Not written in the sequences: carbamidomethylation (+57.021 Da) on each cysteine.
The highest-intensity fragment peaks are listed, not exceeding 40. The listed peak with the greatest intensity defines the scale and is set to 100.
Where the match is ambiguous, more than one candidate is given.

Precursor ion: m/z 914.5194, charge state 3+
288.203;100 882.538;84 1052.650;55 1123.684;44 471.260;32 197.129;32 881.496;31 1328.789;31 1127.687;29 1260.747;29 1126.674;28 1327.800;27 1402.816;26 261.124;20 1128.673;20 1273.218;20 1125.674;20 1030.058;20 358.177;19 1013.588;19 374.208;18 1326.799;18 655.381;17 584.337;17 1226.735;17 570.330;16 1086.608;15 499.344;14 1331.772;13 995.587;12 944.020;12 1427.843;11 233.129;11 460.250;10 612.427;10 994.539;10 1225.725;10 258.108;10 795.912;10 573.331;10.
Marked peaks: b2+ (197.129), internal PY-CO (233.129), internal EGA (258.108), internal PY (261.124), y2+ (288.203), internal PPY (358.177), internal PYL (374.208), y4+ (460.250), internal PPYL (471.260), b5+ (570.330), y5+ (573.331), y6-NH3+ (655.381), y27+++ (881.496), y8+ (882.538), y20++ (944.020), y21++ (994.539), y22++ (1030.058), y10+ (1052.650), y23++ (1086.608), y11+ (1123.684), y12+ (1260.747), y26++ (1273.218), y13+ (1331.772), y14+ (1402.816)
Best hit: VPPYLLATGEGAGIAAHAGLPLVIGDLR [99%]
Intensity explained: 69%
Bonds covered: 15 of 27
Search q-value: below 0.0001
Neutral mass: 2740.536 Da

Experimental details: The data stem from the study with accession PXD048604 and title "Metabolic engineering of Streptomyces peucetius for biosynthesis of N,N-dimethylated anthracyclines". Taxonomy: Streptomyces peucetius subsp. caesius. Digestion: trypsin. Spectra were recorded on Q Exactive HF using HCD fragmentation.